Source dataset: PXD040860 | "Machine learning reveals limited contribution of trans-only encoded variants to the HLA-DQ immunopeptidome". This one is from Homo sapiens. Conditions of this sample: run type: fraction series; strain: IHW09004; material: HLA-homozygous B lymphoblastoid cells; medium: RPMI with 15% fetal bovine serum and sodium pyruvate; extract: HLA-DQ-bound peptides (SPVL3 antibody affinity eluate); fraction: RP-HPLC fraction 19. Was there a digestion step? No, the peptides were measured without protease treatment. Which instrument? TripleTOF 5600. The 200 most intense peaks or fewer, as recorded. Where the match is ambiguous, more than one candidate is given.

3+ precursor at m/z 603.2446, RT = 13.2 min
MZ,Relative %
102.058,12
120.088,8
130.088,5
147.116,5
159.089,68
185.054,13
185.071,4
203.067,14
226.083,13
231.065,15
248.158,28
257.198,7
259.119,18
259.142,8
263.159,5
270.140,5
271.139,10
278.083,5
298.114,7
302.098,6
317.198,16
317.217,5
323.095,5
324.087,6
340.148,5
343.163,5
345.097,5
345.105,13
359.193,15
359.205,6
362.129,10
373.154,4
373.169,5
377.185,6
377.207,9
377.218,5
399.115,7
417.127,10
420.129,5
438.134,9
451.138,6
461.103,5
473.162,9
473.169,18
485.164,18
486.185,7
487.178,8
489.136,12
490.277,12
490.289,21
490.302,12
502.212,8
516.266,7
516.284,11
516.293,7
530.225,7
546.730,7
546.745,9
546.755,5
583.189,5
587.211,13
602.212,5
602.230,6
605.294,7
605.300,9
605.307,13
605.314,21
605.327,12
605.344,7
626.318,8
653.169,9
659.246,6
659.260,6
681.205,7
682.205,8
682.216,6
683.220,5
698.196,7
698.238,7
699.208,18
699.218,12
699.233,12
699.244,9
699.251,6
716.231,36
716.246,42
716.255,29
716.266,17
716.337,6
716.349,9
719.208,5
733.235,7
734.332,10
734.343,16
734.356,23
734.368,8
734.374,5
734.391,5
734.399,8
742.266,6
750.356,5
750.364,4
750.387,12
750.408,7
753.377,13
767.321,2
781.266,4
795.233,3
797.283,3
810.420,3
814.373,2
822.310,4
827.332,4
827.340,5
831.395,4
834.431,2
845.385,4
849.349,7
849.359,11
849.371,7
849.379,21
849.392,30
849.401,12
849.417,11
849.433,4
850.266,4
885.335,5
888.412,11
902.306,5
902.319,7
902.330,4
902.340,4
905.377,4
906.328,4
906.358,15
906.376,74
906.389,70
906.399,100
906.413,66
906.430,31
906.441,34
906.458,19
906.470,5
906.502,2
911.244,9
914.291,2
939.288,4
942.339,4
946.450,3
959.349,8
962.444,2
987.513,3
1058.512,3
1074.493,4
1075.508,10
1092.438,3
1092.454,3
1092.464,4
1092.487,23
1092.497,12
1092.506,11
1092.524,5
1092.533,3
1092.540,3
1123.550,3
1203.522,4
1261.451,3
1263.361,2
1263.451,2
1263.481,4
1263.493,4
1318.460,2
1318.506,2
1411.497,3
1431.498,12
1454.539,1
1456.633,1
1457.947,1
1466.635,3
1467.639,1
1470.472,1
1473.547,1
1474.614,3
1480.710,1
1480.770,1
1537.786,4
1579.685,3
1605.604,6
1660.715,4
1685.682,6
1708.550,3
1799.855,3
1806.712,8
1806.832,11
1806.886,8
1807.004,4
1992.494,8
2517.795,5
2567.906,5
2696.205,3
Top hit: DDNQNEWGDEDLETK (almost certain, 99%)
PTMs: none
Elemental formula: C73H106N20O34
Share of listed intensity explained: 27%
Backbone bonds with an ion: 12 of 14
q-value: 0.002
Source protein: Neurogenic locus notch homolog protein 1 (NOTCH1, P46531)
Position in protein: 1807-1821
Observed mass: 1806.712 Da
Ion assignments: 248.16 [y2], 377.21 [y3], 490.29 [y4], 605.31 [y5], 734.36 [y6], 849.38 [y7], 906.40 [y8], 1092.49 [y9], 546.75 [y9 2+], 231.07 [b2], 345.11 [b3], 473.16 [b4], 587.21 [b5], 716.25 [b6], 902.32 [b7], 959.35 [b8], 1318.46 [b11], 130.09 [y1-NH3], 359.19 [y3-H2O], 716.35 [y6-H2O], 888.41 [y8-H2O], 1074.49 [y9-H2O], 1203.52 [y10-H2O], 698.24 [b6-H2O], 699.22 [b6-NH3], 942.34 [b8-NH3], 203.07 [a2], 302.10 [internal GDE], 417.13 [internal GDED], 159.09 [imm W]